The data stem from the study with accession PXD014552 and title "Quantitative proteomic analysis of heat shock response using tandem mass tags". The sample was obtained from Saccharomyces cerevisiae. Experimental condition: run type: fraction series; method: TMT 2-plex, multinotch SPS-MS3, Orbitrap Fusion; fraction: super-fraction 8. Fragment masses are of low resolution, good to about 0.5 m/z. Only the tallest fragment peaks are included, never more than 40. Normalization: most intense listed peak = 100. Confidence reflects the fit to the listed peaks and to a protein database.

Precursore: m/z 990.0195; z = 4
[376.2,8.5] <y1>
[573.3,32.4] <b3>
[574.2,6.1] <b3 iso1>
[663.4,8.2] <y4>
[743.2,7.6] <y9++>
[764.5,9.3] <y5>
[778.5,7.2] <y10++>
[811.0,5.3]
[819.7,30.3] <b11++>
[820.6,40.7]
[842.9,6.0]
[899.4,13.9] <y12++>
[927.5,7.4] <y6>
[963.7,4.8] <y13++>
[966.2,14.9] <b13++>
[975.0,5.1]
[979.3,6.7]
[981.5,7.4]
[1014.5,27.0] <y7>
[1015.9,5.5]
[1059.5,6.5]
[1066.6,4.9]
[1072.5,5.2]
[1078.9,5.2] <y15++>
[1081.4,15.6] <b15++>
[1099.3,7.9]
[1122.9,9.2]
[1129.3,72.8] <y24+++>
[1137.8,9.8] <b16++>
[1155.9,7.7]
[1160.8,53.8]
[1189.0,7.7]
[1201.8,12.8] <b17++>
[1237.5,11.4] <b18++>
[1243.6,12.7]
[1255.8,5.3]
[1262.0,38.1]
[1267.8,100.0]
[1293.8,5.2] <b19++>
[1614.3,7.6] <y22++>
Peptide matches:
1. [TMT6plex]-NNDGTC[Carbamidomethyl]K[TMT6plex]STSDYETELQALK[TMT6plex]SYTSTVK[TMT6plex], 0.99
PTMs: a TMT 6/10/11-plex tag on the N-terminus, carbamidomethylation on C6, a TMT 6/10/11-plex tag on K7, a TMT 6/10/11-plex tag on K20 and a TMT 6/10/11-plex tag on K27; Precursor mass error: -0.2 ppm; Intensity explained: 49%; Bonds covered: 16 of 26; Residues whose order the peaks leave open: N1-D3, G4-T5, C6-D11, S24-V26